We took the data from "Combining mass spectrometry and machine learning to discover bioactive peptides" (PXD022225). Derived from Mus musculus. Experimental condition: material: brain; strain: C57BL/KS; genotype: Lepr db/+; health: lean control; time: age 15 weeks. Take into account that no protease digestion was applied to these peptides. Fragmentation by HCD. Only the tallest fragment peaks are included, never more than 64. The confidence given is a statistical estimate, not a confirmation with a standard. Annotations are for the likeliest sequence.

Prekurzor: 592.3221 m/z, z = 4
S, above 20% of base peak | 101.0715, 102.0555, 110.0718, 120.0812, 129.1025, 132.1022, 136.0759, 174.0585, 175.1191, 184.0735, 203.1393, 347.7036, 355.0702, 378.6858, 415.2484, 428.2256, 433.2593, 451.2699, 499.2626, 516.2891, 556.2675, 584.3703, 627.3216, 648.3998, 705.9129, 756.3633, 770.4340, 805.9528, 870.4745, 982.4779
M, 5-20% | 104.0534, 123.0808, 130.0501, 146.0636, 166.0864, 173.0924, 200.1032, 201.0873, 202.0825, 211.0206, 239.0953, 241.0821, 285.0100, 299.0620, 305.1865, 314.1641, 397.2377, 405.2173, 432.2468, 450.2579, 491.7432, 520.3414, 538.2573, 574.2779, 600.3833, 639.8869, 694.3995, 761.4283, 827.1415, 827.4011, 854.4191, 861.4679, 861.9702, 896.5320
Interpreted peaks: [(175.12, "y1"), (600.38, "y5"), (520.34, "y9(2+)"), (584.37, "y10(2+)"), (648.40, "y11(2+)"), (705.91, "y12(2+)"), (770.43, "y13(2+)"), (805.95, "y14(2+)"), (870.47, "y15(2+)"), (428.23, "b4"), (499.26, "b5"), (627.32, "b6"), (314.16, "b6(2+)"), (756.36, "b7"), (378.69, "b7(2+)"), (827.40, "b8"), (639.89, "y11-17(2+)"), (761.43, "y13-18(2+)"), (861.47, "y15-18(2+)"), (101.07, "imm(Q)"), (102.06, "imm(E)"), (861.97, "y15-18(2+) isotope")]
Peptide matches:
1) ARAEAQEAEDQQARVLAQLLR (prob. 0.99)
Elemental formula: C98H168N34O34 | Calculated monoisotopic mass: 2365.2462 Da | Precursor error: +5.5 ppm | Matched intensity: 43% | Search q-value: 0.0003 | Source protein: ProSAAS (Pcsk1n, Q9QXV0) | Location: 91-111 | Species: Mus musculus | Measured neutral mass: 2365.259 Da